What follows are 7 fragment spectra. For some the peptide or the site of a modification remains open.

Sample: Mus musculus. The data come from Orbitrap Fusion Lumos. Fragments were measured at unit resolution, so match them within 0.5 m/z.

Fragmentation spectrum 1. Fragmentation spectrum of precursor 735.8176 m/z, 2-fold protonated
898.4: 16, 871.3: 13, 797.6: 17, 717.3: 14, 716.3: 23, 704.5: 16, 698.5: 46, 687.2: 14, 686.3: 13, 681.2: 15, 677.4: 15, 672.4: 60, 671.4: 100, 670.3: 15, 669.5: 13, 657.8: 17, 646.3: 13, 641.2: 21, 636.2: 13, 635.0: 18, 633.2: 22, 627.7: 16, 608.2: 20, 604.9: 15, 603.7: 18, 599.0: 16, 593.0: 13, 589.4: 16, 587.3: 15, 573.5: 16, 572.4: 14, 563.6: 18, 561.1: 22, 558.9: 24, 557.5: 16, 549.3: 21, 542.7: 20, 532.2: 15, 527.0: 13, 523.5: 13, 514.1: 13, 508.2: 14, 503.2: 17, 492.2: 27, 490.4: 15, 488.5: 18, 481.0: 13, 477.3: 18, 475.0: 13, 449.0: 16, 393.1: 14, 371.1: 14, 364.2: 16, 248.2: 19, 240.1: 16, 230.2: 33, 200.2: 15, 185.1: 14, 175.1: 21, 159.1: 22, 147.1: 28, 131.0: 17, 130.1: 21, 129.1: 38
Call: SANDSTVHS(ph)PFTK (0.95)
Fragment ions: 147.1 [y1 +K], 248.2 [y2 +T], 492.2 [y4 +PF], 159.1 [b2 +SA], 475.0 [b5 +NDS], 129.1 [y1-H2O], 230.2 [y2-H2O], 561.1 [y5-H3PO4], 641.2 [y5-H2O], 698.5 [y6-H3PO4], 898.4 [y8-H3PO4], 371.1 [b4-NH3]

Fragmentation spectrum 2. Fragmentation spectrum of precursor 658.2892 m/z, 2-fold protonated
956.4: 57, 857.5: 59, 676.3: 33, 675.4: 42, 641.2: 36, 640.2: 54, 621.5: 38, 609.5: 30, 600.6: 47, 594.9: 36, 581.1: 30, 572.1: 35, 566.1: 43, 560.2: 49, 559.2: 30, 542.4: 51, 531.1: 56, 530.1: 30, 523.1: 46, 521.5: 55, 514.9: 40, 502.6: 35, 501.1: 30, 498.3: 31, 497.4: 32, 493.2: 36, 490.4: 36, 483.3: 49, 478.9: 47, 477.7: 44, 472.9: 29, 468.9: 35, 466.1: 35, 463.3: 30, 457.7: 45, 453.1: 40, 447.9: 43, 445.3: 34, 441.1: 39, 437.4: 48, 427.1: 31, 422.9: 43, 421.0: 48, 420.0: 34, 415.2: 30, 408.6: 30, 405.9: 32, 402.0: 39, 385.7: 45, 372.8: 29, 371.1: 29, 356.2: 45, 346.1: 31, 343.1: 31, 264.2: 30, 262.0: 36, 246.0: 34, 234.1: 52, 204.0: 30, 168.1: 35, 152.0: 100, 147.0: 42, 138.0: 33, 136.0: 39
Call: none found

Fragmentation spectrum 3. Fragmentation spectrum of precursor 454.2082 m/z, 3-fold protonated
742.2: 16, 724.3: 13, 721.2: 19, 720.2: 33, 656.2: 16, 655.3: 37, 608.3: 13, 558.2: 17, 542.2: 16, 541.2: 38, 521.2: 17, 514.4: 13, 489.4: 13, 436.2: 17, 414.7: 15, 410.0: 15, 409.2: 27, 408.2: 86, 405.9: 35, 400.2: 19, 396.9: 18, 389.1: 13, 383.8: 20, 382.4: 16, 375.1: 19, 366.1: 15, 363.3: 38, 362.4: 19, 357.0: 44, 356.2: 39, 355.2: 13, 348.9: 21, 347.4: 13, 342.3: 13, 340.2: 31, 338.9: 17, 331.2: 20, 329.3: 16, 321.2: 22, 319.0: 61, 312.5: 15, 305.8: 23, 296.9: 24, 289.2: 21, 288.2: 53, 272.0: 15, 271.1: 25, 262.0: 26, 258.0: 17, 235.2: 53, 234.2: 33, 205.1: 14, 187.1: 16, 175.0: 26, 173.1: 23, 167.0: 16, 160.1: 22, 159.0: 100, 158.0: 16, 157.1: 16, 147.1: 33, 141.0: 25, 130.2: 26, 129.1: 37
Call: RTVS(ph)DNSLSSSK (0.80); alternatively RTVSDNS(ph)LSSSK (0.10); alternatively RT(ph)VSDNSLSSSK (0.05)
Fragment ions, taking the likeliest candidate: 147.1 [y1 +K], 234.2 [y2 +S], 321.2 [y3 +S], 408.2 [y4 +S], 608.3 [y6 +SL], 258.0 [b2 +RT], 541.2 [b5-H3PO4], 271.1 [b5-H3PO4^2], 655.3 [b6-H3PO4], 329.3 [a3], 129.1 [a1 or y1-H2O], 521.2 [y5 or b9^2], 409.2 [y4 isotope], 542.2 [b5-H3PO4 isotope], 656.2 [b6-H3PO4 isotope]

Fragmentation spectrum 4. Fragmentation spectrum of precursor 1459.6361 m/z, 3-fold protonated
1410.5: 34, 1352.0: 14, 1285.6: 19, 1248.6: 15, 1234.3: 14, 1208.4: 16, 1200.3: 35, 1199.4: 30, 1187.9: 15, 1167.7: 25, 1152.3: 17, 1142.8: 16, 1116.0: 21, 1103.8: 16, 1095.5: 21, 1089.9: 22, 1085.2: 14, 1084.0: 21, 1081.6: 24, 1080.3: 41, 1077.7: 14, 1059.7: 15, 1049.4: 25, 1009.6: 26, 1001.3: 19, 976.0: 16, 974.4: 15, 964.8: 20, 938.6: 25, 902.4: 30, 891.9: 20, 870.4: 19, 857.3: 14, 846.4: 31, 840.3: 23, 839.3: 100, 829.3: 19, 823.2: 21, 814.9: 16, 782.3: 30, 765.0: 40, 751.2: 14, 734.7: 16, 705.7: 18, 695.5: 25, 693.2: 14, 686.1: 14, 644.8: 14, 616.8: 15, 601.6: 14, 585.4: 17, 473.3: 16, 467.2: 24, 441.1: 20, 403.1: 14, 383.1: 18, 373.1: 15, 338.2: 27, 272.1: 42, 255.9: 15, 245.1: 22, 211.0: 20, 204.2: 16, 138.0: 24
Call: not identified

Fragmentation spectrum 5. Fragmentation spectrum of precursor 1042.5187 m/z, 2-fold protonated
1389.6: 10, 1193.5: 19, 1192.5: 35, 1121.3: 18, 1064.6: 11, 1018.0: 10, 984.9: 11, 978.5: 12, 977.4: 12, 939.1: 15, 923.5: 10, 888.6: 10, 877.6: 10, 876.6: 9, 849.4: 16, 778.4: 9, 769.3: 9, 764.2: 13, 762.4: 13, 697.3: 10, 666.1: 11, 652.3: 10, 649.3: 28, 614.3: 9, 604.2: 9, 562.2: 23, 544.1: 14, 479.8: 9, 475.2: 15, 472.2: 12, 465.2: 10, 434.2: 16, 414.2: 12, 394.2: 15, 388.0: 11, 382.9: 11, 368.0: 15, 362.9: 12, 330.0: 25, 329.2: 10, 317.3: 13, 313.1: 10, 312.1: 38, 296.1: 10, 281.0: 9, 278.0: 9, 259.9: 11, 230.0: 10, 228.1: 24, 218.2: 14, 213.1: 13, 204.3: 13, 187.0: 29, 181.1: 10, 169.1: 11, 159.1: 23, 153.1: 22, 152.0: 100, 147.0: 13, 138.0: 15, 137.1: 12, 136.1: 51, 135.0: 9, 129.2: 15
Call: SVVQTT(ph)PVAGSQSLSSGTVAK (0.75); alternatively SVVQT(ph)TPVAGSQSLSSGTVAK (0.20)
Fragment ions, taking the likeliest candidate: 147.0 [y1 +K], 218.2 [y2 +A], 475.2 [y5 +GTV], 562.2 [y6 +S], 649.3 [y7 +S], 762.4 [y8 +L], 849.4 [y9 +S], 977.4 [y10 +Q], 1064.6 [y11 +S], 1192.5 [y13 +AG], 187.0 [b2 +SV], 414.2 [b4 +VQ], 169.1 [b2-H2O], 159.1 [a2], 1193.5 [y13 isotope]

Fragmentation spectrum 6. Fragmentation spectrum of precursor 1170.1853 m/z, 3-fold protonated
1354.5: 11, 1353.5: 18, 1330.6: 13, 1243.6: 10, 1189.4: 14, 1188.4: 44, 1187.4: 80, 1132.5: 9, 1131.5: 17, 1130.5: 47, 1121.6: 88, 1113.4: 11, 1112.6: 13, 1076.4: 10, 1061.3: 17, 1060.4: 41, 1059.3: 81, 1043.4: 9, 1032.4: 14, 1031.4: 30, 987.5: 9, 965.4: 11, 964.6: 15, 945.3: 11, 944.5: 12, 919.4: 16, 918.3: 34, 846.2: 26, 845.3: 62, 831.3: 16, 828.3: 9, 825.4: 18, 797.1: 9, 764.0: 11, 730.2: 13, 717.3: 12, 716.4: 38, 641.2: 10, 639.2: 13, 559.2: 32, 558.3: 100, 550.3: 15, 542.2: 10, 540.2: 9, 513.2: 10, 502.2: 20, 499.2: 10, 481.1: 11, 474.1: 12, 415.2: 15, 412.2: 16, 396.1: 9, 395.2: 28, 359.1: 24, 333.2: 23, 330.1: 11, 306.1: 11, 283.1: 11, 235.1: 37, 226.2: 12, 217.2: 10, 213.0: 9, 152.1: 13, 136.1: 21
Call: REESPMDVDQPS(ph)PSAQDTQSIVISDGTPQGEK (0.75); alternatively REESPMDVDQPSPS(ph)AQDTQSIVISDGTPQGEK (0.15); alternatively REESPMDVDQPSPSAQDT(ph)QSIVISDGTPQGEK (0.10)
Fragment ions, taking the likeliest candidate: 333.2 [y3 +GEK], 558.3 [y5 +PQ], 330.1 [y6^2 +T], 716.4 [y7 +G], 831.3 [y8 +D], 918.3 [y9 +S], 1031.4 [y10 +I], 1130.5 [y11 +V], 1243.6 [y12 +I], 1330.6 [y13 +S], 415.2 [b3 +REE], 502.2 [b4 +S], 730.2 [b6 +PM], 845.3 [b7 +D], 944.5 [b8 +V], 1059.3 [b9 +D], 1187.4 [b10 +Q], 540.2 [y5-H2O], 1353.5 [b12-H3PO4], 474.1 [a4], 559.2 [y5 isotope], 717.3 [y7 isotope], 846.2 [b7 isotope], 919.4 [y9 isotope], 1032.4 [y10 isotope], 1060.4 [b9 isotope], 1131.5 [y11 isotope], 1188.4 [b10 isotope], 1354.5 [b12-H3PO4 isotope]

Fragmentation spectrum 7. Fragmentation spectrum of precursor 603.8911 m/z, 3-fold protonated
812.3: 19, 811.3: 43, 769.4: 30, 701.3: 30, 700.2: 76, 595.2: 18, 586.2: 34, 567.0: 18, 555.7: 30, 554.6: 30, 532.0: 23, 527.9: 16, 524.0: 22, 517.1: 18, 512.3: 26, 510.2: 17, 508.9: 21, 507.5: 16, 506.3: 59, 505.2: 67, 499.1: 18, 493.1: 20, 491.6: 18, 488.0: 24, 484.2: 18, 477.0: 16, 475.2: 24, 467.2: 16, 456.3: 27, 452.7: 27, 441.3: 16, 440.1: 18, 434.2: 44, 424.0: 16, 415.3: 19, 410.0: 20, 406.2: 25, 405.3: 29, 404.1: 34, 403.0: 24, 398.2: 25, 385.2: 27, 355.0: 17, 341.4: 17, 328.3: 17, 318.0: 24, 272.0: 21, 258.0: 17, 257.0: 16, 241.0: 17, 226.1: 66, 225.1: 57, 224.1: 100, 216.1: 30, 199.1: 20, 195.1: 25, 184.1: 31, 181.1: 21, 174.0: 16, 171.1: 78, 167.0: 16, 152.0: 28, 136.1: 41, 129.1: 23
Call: unidentified